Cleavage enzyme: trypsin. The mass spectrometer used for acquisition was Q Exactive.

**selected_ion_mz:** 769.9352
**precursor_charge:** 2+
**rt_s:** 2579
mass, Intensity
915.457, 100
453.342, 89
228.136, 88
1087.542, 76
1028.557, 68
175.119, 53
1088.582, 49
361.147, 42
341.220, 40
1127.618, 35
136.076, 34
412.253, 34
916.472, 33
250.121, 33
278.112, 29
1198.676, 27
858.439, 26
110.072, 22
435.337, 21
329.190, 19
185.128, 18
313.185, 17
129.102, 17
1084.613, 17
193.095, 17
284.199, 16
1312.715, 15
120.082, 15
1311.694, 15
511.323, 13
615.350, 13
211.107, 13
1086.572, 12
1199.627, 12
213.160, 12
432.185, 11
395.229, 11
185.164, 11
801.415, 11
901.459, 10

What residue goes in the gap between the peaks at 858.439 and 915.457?
The separation is 57.018, consistent with glycine (G) at residue mass 57.021.

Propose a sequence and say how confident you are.
VQLAVIGGGEAGQLAR, confident, 99%

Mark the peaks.
175.12: y1, 615.35: y6, 801.42: y8, 858.44: y9, 915.46: y10, 1028.56: y11, 1127.62: y12, 1198.68: y13, 228.14: b2, 341.22: b3, 412.25: b4, 511.32: b5, 211.11: b2-17, 395.23: b4-17, 185.13: int LA, 185.16: int VI-28, 213.16: int VI, 284.20: int LAV, 313.19: int QLA

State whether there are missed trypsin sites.
It has none.

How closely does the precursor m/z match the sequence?
The m/z should be 769.9361 in theory, so the error is -1.2 ppm.

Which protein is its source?
Universal stress protein Rv2624c (Rv2624c, P9WFD5), residues 235 to 250.

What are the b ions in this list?
b2, b3, b4 and b5.